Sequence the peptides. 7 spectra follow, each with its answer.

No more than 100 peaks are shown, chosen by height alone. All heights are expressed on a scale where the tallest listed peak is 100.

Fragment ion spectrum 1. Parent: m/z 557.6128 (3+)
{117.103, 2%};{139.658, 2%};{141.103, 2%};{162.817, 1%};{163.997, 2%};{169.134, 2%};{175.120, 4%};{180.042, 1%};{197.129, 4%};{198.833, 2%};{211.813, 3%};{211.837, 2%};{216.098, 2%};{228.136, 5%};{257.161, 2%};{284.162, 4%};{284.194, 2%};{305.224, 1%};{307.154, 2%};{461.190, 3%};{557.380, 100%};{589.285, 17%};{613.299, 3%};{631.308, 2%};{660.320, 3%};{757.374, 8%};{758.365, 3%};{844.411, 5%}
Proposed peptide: VQSTNTPVSPAPSEEK
Estimated probability: 0.90
Modifications: none
Formula: C70H115N19O28
Precursor error: +0.4 ppm
Share of listed intensity explained: 29%
Bonds covered: 6 of 15
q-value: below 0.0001
Protein: Ribonuclease R (rnr, O32231)
Position in protein: 736-751
Species: Bacillus subtilis
Order not fixed by the main ion series: V1-Q2, S3-T6, P7-V8, P12-K16
Fragment matches:
589.285: y5
757.374: y7
228.136: b2
844.411: y8
197.129: PV internal
284.162: PVS internal
613.299: b6-H2O
660.320: y6
169.134: PV-CO internal
216.098: QS internal
631.308: b6

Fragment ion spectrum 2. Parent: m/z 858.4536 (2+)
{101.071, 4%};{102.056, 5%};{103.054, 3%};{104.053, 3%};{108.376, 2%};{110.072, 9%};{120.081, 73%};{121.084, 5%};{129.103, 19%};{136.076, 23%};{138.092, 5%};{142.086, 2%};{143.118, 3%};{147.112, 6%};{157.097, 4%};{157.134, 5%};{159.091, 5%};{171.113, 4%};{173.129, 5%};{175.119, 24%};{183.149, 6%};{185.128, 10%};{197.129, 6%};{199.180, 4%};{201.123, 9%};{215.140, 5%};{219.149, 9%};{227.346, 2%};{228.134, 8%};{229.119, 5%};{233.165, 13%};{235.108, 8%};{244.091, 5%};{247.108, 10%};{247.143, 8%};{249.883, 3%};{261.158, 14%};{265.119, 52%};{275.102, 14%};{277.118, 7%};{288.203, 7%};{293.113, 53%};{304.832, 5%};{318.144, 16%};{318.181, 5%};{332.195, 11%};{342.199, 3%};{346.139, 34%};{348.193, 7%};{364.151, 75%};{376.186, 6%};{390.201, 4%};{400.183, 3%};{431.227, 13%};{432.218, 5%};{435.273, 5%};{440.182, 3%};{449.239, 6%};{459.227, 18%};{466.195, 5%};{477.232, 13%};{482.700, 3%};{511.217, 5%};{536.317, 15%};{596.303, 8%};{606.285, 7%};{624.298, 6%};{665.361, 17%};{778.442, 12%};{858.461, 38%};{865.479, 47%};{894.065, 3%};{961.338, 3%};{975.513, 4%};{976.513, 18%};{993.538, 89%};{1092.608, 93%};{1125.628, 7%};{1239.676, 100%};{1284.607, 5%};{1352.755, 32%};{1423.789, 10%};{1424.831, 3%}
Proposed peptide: EYALFVQSIETFLR
Estimated probability: 0.99
Modifications: none
Formula: C81H122N18O23
Precursor error: -0.2 ppm
Share of listed intensity explained: 78%
Bonds covered: 12 of 13
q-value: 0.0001
Protein: Uncharacterized protein YwdA (ywdA, P39609)
Position in protein: 60-73
Species: Bacillus subtilis
Order not fixed by the main ion series: E1-Y2
Fragment matches:
1239.676: y10
1092.608: y9
993.538: y8
364.151: b3
120.081: F immonium
293.113: b2
265.119: a2
865.479: y7
346.139: b3-H2O
1352.755: y11
175.119: y1
136.076: Y immonium
976.513: y8-NH3
459.227: b4-H2O
665.361: y5
536.317: y4
275.102: b2-H2O
261.158: LF internal
233.165: LF-CO internal
477.232: b4
778.442: y6
332.195: ALF internal
185.128: AL internal
1423.789: y12
201.123: SI internal
219.149: FV-CO internal
235.108: YA internal
228.134: VQ internal
247.143: FV internal
288.203: y2
606.285: b5-H2O
348.193: YAL internal
624.298: b5
449.239: a4
173.129: SI-CO internal
157.134: AL-CO internal
435.273: y3
121.084: F immonium 13C
102.056: a1
101.071: Q immonium

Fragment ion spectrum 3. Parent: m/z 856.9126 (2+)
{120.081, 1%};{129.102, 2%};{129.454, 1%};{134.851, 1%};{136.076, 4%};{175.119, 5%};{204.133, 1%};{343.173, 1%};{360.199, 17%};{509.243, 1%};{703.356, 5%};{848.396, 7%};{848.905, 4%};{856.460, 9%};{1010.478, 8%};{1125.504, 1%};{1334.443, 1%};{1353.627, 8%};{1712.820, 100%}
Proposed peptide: RGNFIDMQYLDANR
Estimated probability: 0.90
Modifications: none
Formula: C73H113N23O23S
Precursor error: +0.4 ppm
Share of listed intensity explained: 91%
Bonds covered: 4 of 13
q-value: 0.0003
Protein: Elongation factor 4 (lepA, P37949)
Position in protein: 436-449
Species: Bacillus subtilis
Order not fixed by the main ion series: R1-D6, M7-Y9, L10-D11, A12-N13
Fragment matches:
1712.820: prec
360.199: y3
1010.478: y8
1353.627: b11
848.396: prec-NH3++
175.119: y1
703.356: b6
136.076: Y immonium
848.905: prec-NH3++ 13C
343.173: y3-NH3
1125.504: b9
120.081: F immonium

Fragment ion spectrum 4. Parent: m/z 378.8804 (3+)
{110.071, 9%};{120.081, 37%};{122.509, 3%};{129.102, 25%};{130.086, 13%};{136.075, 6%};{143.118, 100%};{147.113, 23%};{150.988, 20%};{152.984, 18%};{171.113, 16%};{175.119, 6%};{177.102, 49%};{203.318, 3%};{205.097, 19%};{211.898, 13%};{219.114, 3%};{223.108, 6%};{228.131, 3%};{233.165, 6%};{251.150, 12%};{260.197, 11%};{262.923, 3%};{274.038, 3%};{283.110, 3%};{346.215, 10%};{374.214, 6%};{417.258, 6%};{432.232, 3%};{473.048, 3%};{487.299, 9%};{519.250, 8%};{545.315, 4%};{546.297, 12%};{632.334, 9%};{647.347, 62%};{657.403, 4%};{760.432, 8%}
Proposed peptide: GLGFITENRK
Estimated probability: 0.99
Modifications: none
Formula: C50H83N15O15
Precursor error: +0.1 ppm
Share of listed intensity explained: 67%
Bonds covered: 7 of 9
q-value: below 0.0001
Protein: Ribose import ATP-binding protein RbsA (rbsA, P36947)
Position in protein: 327-336
Species: Bacillus subtilis
Order not fixed by the main ion series: G1-L2, N8-R9
Fragment matches:
143.118: a2
647.347: y5
177.102: GF-CO internal
120.081: F immonium
129.102: y1-H2O
147.113: y1
205.097: GF internal
171.113: b2
130.086: y1-NH3
546.297: y4
760.432: y6
417.258: y3
228.131: b3

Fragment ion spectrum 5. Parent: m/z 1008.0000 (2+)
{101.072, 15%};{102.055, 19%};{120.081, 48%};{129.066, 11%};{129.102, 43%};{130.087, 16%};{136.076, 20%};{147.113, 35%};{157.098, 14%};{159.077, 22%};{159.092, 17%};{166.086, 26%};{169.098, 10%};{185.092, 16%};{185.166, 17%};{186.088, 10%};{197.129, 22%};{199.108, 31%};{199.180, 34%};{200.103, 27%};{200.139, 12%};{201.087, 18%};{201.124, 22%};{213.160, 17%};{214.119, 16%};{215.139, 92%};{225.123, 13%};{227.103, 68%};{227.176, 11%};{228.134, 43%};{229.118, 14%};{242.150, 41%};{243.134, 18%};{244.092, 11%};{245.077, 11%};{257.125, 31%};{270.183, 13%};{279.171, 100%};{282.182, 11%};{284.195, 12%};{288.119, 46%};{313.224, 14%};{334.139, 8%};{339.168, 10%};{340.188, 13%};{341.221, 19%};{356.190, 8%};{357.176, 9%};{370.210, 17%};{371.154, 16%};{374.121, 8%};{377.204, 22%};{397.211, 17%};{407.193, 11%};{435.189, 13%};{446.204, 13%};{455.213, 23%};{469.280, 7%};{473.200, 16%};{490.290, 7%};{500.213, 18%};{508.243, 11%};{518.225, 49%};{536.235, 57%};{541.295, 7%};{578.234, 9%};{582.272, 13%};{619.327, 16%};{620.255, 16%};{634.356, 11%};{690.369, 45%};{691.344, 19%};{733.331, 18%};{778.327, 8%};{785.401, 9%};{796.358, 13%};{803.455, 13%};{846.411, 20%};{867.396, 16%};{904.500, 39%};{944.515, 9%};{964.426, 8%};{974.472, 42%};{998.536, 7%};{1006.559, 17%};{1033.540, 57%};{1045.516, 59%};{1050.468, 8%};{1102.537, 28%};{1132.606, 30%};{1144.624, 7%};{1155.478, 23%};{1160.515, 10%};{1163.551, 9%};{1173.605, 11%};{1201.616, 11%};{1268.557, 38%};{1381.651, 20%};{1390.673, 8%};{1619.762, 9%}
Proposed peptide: TGEFTPYANC[+71.0371]ILQAGVLF
Estimated probability: 0.90
Protein: D-ribose pyranase (rbsD, P36946)
Position in protein: 114-131
Species: Bacillus subtilis
Fragment matches:
279.171: y2
536.235: b5
518.225: b5-H2O
120.081: F immonium
288.119: b3
228.134: AGV internal
1268.557: b11
257.125: QAG internal
166.086: y1
1155.478: b10
159.077: b2
136.076: Y immonium
1381.651: b12
102.055: E immonium
341.221: AGVL internal
733.331: PYANC[+71.0371]I internal
370.210: LQAG internal
867.396: b8
101.072: Q immonium
270.183: GVL internal
435.189: b4
446.204: PYAN internal
796.358: b7
634.356: y6
508.243: a5
407.193: a4
1619.762: b15-H2O
334.139: GEF internal

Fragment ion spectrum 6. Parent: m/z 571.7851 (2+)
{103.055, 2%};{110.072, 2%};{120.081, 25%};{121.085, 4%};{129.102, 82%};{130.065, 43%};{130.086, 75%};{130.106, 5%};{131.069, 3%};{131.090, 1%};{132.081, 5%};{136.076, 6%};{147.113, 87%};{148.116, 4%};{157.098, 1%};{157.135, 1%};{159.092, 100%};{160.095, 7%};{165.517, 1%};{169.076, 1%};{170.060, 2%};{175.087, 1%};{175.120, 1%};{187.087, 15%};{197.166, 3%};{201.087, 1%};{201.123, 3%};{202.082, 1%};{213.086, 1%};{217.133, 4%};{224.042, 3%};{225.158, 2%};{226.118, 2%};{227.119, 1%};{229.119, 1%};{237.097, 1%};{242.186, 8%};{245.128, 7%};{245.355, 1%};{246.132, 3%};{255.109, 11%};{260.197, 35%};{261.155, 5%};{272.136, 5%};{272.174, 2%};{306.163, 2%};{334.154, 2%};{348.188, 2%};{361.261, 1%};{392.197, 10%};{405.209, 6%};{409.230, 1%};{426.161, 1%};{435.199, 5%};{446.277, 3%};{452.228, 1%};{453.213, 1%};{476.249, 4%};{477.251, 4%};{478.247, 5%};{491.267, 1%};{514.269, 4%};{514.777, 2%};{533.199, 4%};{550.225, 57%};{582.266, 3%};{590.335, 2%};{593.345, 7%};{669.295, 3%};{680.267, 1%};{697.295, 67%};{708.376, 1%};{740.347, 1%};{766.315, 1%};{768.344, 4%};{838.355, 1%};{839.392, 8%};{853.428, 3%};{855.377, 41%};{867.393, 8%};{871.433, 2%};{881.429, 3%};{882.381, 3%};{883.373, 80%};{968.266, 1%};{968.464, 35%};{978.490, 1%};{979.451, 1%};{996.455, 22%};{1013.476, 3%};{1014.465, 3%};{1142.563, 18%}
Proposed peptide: DRYDFWLK
Estimated probability: 0.99
Modifications: none
Formula: C55H75N13O14
Precursor error: +0.0 ppm
Share of listed intensity explained: 80%
Bonds covered: 7 of 7
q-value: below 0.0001
Protein: Valine--tRNA ligase (valS, Q05873)
Position in protein: 20-27
Species: Bacillus subtilis
Order not fixed by the main ion series: none
Fragment matches:
159.092: W immonium
147.113: y1
129.102: y1-H2O
883.373: b6
130.086: y1-NH3
697.295: b5
550.225: b4
855.377: a6
260.197: y2
968.464: a7
120.081: F immonium
996.455: b7
1142.563: prec
255.109: b2-NH3
242.186: y2-H2O
593.345: y4
160.095: W immonium 13C
136.076: Y immonium
272.136: b2
435.199: b3
130.106: y1-H2O 13C
514.269: y7++
121.085: F immonium 13C
148.116: y1 13C
533.199: b4-NH3
669.295: a5
853.428: y6-H2O
446.277: y3
582.266: RYDF internal
334.154: FW internal
871.433: y6
306.163: FW-CO internal
131.090: y1-NH3 13C
680.267: b5-NH3
708.376: y5

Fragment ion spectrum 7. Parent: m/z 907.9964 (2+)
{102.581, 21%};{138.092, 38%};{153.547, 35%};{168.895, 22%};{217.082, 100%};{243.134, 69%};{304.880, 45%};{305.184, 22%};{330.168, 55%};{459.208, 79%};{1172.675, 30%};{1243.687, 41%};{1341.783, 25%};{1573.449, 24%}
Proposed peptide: SEIEIAANVQQTLLGTK
Estimated probability: 0.90
Modifications: none
Formula: C78H135N21O28
Precursor error: -0.2 ppm
Share of listed intensity explained: 65%
Bonds covered: 6 of 16
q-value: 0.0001
Protein: Phosphoserine phosphatase RsbU (rsbU, P40399)
Position in protein: 99-115
Species: Bacillus subtilis
Order not fixed by the main ion series: S1-E2, A7-L14, G15-K17
Fragment matches:
217.082: b2
459.208: b4
243.134: EI internal
330.168: b3
1243.687: y12
1172.675: y11
305.184: y3

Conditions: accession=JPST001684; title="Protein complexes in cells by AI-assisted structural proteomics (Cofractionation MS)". Taxon: Bacillus subtilis subsp. subtilis str. 168. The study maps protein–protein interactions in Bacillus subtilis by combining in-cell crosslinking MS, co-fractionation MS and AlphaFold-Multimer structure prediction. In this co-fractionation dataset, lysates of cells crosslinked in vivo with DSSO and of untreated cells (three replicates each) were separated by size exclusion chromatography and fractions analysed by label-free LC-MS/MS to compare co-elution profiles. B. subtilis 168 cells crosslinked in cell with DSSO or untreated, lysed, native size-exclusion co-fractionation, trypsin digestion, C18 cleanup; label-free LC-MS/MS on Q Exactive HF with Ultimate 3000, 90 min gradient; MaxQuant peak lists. Protease for the digest: trypsin.